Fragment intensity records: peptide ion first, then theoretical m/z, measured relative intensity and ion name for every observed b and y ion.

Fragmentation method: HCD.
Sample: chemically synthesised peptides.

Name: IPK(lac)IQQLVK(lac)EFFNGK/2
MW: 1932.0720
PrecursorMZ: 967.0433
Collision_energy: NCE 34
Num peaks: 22
147.113 83 y1
204.134 173 y2
211.144 114 b2
318.177 243 y3
411.260 999 b3
465.246 232 y4
524.344 169 b4
612.314 255 y5
652.403 41 b5
741.357 230 y6
780.461 152 b6
893.545 80 b7
910.501 134 y14++
941.473 295 y7
992.614 107 b8
1040.541 261 y8
1153.625 191 y9
1281.684 152 y10
1321.773 31 b10
1409.742 185 y11
1522.826 164 y12
1722.943 47 y13

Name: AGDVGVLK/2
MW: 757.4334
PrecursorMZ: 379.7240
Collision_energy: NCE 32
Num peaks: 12
129.066 582 b2
147.113 888 y1
244.093 473 b3
258.181 58 y5++
260.197 550 y2
343.161 210 b4
359.265 56 y3
400.183 18 b5
416.287 541 y4
515.355 403 y5
630.382 732 y6
687.404 999 y7

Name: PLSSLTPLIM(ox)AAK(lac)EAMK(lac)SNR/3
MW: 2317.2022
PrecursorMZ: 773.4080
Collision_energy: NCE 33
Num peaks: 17
175.119 999 y1
211.144 392 b2
289.162 138 y2
298.176 435 b3
376.194 605 y3
385.208 229 b4
498.292 99 b5
576.310 385 y4
599.340 394 b6
707.350 410 y5
778.388 601 y6
809.477 261 b8
907.430 727 y7
922.561 211 b9
1107.546 546 y8
1178.583 236 y9
1249.620 306 y10